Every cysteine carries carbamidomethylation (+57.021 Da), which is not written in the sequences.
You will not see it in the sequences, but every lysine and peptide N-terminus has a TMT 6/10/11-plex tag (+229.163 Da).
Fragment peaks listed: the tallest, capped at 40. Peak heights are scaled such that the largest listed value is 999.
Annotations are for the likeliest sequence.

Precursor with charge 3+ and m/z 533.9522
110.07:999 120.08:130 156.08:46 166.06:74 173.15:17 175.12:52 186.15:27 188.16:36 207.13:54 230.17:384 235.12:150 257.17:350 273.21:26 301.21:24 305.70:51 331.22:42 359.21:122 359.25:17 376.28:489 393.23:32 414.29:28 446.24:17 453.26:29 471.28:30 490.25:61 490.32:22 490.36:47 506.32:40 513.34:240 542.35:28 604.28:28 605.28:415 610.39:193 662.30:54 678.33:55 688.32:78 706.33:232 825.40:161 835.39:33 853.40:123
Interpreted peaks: 110.07: imm H, 376.28: y1, 605.28: b3, 230.17: whole tag, 257.17: y2^2+, 513.34: y2, 706.33: b4, 610.39: y3, 825.40: a5, 235.12: internal HP, 120.08: imm F, 853.40: b5, 359.21: b1, 688.32: b4-H2O, 490.25: b2, 678.33: a4, 207.13: internal HP-CO, 305.70: y3^2+, 331.22: a1, 835.39: b5-H2O, 359.25: y1-NH3
Proposed sequence: EMDTFHPHK
Match confidence: confident, 99%
Monoisotopic mass: 1598.8281 Da; Explained intensity: 87%; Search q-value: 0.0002; Protein's organism: Mus musculus; Precursor neutral mass: 1598.835 Da; Order not shown by the fragments: none

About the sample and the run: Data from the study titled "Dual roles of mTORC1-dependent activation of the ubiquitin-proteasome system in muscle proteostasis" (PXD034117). Source organism: Mus musculus. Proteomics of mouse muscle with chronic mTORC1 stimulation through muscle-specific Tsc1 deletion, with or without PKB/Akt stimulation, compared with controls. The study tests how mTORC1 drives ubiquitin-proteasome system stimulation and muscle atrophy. The sample: material: skeletal muscle. Digestion: trypsin. Run on Q Exactive HF.